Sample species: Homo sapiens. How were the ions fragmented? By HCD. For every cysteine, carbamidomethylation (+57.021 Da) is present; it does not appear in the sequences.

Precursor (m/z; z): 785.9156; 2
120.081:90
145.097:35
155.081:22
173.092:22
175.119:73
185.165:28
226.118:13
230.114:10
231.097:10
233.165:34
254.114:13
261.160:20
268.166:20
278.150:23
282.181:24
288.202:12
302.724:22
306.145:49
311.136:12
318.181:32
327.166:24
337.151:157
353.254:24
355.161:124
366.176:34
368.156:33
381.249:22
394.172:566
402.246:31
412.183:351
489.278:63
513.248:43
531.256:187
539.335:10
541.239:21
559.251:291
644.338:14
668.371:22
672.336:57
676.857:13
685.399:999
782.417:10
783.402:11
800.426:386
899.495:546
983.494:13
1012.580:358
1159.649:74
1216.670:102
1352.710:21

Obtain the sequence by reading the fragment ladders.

The 2+ precursor ion, m/z 785.9156, has neutral mass 1569.817 Da.

Take water plus a proton (19.018) as the start and read the y series from the C-terminus:
y1 175.119: +156.101 = R
y2 288.202: +113.083 = L/I
y3 402.246: +114.044 = N
y4 489.278: +87.032 = S
y6 685.399: +196.121 = possibly P + V
y7 800.426: +115.027 = D
y8 899.495: +99.069 = V
y9 1012.580: +113.085 = L/I
y10 1159.649: +147.069 = F
y11 1216.670: +57.021 = G
Remainder from the last y ion to MH+: 354.15 = an unassigned stretch

b ions in order from the N-terminus, measured from a proton (1.007):
b 254.114: +253.107 = an unassigned stretch
b 355.161: +101.047 = T
b 412.183: +57.022 = G
b 559.251: +147.068 = F
b 672.336: +113.085 = L/I

Together the steps give (253.107 Da)TGFLVD(196.121 Da)SNLR, with each open stretch written as its mass. Each L may be isoleucine.

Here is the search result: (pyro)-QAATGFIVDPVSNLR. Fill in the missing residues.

253.107 = (pyro)-QAA (calculated 253.106)
196.121 = PV (calculated 196.121)
Whole peptide: calculated 1569.815 Da, measured 1569.817.

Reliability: 0.99
What each peak is: y6 (685.40); b5-H2O (394.17); y8 (899.50); y7 (800.43); y9 (1012.58); b5 (412.18); b6 (559.25); a6 (531.26); b4-H2O (337.15); b4 (355.16); y11 (1216.67); imm(F) (120.08); y10 (1159.65); y1 (175.12); y4 (489.28); b7 (672.34); int(TGF) (306.15); int(AT-CO) (145.10); int(FI-CO) (233.17); int(GFI) (318.18); y3 (402.25); a4 (327.17); int(AT) (173.09); a2 (155.08); y6-NH3 (668.37); b6-H2O (541.24); int(FI) (261.16); a7 (644.34); a3 (226.12); b3 (254.11); y2 (288.20); y7-NH3 (783.40); y7-H2O (782.42); int(ATG) (230.11)